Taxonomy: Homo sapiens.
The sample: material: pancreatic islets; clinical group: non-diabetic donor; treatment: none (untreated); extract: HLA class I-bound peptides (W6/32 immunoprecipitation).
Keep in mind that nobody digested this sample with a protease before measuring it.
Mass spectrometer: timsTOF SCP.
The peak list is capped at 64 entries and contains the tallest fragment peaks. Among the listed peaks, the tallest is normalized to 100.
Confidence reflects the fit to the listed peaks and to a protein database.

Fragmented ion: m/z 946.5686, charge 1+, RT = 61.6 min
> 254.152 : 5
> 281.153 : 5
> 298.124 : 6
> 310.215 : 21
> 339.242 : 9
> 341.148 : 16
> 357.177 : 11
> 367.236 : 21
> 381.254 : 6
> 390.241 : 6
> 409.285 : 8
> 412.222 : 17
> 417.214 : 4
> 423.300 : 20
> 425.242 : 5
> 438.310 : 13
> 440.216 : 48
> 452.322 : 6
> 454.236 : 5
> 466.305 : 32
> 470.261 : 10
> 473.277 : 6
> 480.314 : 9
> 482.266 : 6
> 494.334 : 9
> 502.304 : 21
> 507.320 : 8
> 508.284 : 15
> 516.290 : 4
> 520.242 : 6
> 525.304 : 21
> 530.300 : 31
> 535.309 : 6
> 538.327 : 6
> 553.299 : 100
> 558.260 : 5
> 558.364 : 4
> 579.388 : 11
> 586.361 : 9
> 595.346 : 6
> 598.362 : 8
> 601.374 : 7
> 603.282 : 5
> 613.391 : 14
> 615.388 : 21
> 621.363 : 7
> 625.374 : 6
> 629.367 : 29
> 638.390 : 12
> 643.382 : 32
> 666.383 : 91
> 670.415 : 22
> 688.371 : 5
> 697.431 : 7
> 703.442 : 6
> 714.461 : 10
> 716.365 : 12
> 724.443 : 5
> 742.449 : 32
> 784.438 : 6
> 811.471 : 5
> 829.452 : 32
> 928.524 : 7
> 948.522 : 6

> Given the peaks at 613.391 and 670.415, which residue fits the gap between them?
The distance between the peaks is 57.024, which fits the residue mass of glycine (G), 57.021.

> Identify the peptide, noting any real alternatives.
{"YIGPVLVSV": "near certain"}

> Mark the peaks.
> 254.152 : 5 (unknown)
> 281.153 : 5 (unknown)
> 298.124 : 6 (unknown)
> 310.215 : 21 (unknown)
> 339.242 : 9 (unknown)
> 341.148 : 16 (unknown)
> 357.177 : 11 (unknown)
> 367.236 : 21 (unknown)
> 381.254 : 6 (unknown)
> 390.241 : 6 (unknown)
> 409.285 : 8 (unknown)
> 412.222 : 17 (unknown)
> 417.214 : 4 (unknown)
> 423.300 : 20 (unknown)
> 425.242 : 5 (unknown)
> 438.310 : 13 (unknown)
> 440.216 : 48 (unknown)
> 452.322 : 6 (unknown)
> 454.236 : 5 (unknown)
> 466.305 : 32 (unknown)
> 470.261 : 10 (unknown)
> 473.277 : 6 (unknown)
> 480.314 : 9 (unknown)
> 482.266 : 6 (unknown)
> 494.334 : 9 (unknown)
> 502.304 : 21 (a5)
> 507.320 : 8 (unknown)
> 508.284 : 15 (unknown)
> 516.290 : 4 (unknown)
> 520.242 : 6 (unknown)
> 525.304 : 21 (unknown)
> 530.300 : 31 (b5)
> 535.309 : 6 (unknown)
> 538.327 : 6 (unknown)
> 553.299 : 100 (unknown)
> 558.260 : 5 (unknown)
> 558.364 : 4 (unknown)
> 579.388 : 11 (unknown)
> 586.361 : 9 (unknown)
> 595.346 : 6 (unknown)
> 598.362 : 8 (unknown)
> 601.374 : 7 (unknown)
> 603.282 : 5 (unknown)
> 613.391 : 14 (y6)
> 615.388 : 21 (a6)
> 621.363 : 7 (unknown)
> 625.374 : 6 (b6-H2O)
> 629.367 : 29 (unknown)
> 638.390 : 12 (unknown)
> 643.382 : 32 (b6)
> 666.383 : 91 (unknown)
> 670.415 : 22 (y7)
> 688.371 : 5 (unknown)
> 697.431 : 7 (unknown)
> 703.442 : 6 (unknown)
> 714.461 : 10 (a7)
> 716.365 : 12 (unknown)
> 724.443 : 5 (b7-H2O)
> 742.449 : 32 (b7)
> 784.438 : 6 (unknown)
> 811.471 : 5 (b8-H2O)
> 829.452 : 32 (unknown)
> 928.524 : 7 (unknown)
> 948.522 : 6 (unknown)

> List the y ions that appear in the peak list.
y6 and y7.

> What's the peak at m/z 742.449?
The peak at m/z 742.449 comes from b7, that is, the first 7 residues (YIGPVLV), charge 1+.

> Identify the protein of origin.
Unconventional myosin-Ic (MYO1C, O00159), residues 79 to 87.